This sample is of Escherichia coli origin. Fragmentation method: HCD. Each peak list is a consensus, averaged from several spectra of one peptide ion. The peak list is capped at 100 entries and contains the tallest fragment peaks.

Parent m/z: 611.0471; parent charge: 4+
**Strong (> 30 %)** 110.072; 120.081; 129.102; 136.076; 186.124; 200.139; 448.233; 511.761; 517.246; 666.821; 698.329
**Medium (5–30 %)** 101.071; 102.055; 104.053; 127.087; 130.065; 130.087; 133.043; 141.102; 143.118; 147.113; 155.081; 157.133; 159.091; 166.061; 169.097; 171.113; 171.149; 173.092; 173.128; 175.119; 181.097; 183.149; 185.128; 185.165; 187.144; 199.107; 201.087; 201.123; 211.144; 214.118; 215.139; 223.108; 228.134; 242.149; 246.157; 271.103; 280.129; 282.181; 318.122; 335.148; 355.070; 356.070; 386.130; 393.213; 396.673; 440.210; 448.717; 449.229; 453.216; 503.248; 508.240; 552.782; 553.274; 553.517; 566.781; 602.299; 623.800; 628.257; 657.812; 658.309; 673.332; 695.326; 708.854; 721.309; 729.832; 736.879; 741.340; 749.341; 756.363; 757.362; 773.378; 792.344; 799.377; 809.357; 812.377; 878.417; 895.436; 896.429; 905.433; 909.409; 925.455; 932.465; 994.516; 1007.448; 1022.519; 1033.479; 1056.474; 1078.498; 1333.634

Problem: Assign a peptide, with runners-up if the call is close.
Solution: NVPGHSEFHLQVAEPTSYLC[+57.0215]R, high

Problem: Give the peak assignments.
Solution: 186.124 [a2]; 698.329 [y5]; 448.233 [y3]; 136.076 [immonium Y]; 110.072 [immonium H]; 120.081 [immonium F]; 175.119 [y1]; 214.118 [b2]; 896.429 [y7]; 335.148 [y2]; 799.377 [y6]; 773.378 [b14^2]; 878.417 [y7-18]; 449.229 [b12^3]; 623.800 [b11^2]; 102.055 [immonium E]; 708.854 [b13^2]; 448.717 [y7^2]; 925.455 [y15^2]; 673.332 [b12^2]; 101.071 [immonium Q]; 440.210 [y7-17^2]; 318.122 [y2-17]; 1078.498 [y9-18]; 756.363 [b20^3]; 1007.448 [y8-18]; 133.043 [immonium C(cam)]

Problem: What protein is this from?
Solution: Pyrimidine/purine nucleoside phosphorylase (ppnP, P0C037), residues 72 to 92.

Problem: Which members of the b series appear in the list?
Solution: b2, b11, b12, b13, b14 and b20.

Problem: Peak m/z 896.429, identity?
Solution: That's y7 at m/z 896.429, in other words the last 7 residues (PTSYLCR), charge 1+.